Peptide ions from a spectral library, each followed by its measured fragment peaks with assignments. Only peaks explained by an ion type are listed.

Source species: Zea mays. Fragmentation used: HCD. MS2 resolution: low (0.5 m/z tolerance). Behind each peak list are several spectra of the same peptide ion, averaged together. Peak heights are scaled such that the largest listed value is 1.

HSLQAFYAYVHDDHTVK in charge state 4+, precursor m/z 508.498
136.04 (1.00) "imm. Y" / 147.19 (0.12) "y1" / 207.15 (0.26) "b2-H2O" / 225.13 (0.24) "b2" / 246.26 (0.08) "y2" / 320.25 (0.07) "b3-H2O" / 338.24 (0.20) "b3" / 347.26 (0.08) "y3" / 426.34 (0.29) "y7++" / 448.33 (0.07) "b4-H2O"
466.33 (0.38) "b4" / 467.28 (0.13) "b4 M+1" / 475.87 (0.16) "y8++" / 484.37 (0.15) "y4" / 519.39 (0.11) "b5-H2O" / 537.36 (0.62) "b5" / 538.31 (0.19) "b5 M+1" / 557.48 (0.20) "y9++" / 584.03 (0.08) "y10-H2O++" / 593.01 (0.34) "y10++"
599.42 (0.09) "y5" / 674.61 (0.31) "y11++" / 684.44 (0.18) "b6" / 714.45 (0.17) "y6" / 715.50 (0.07) "y6 M+1" / 748.22 (0.07) "y12++" / 851.49 (0.39) "y7" / 852.49 (0.14) "y7 M+1" / 950.54 (0.14) "y8" / 951.53 (0.07) "y8 M+1"
1113.60 (0.07) "y9"
Confidence: 0.99

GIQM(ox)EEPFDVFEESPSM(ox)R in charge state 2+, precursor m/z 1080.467
143.09 (0.18) "a2" / 171.04 (0.18) "b2" / 175.16 (0.24) "y1" / 299.23 (0.31) "b3" / 429.26 (0.14) "b4-NH3" / 446.25 (0.24) "b4" / 506.25 (0.31) "y4" / 575.37 (0.21) "b5 or y5-H2O" / 593.34 (0.45) "y5" / 594.38 (0.15) "y5 M+1"
686.41 (0.19) "b6-H2O" / 704.43 (0.14) "b6" / 722.43 (0.26) "y6" / 851.51 (0.28) "y7" / 998.52 (0.38) "y8" / 999.53 (0.22) "y8 M+1" / 1097.63 (0.19) "y9" / 1212.62 (0.15) "y10" / 1456.71 (1.00) "y12" / 1457.77 (0.71) "y12 M+1"
1585.84 (0.18) "y13"
Confidence: 0.99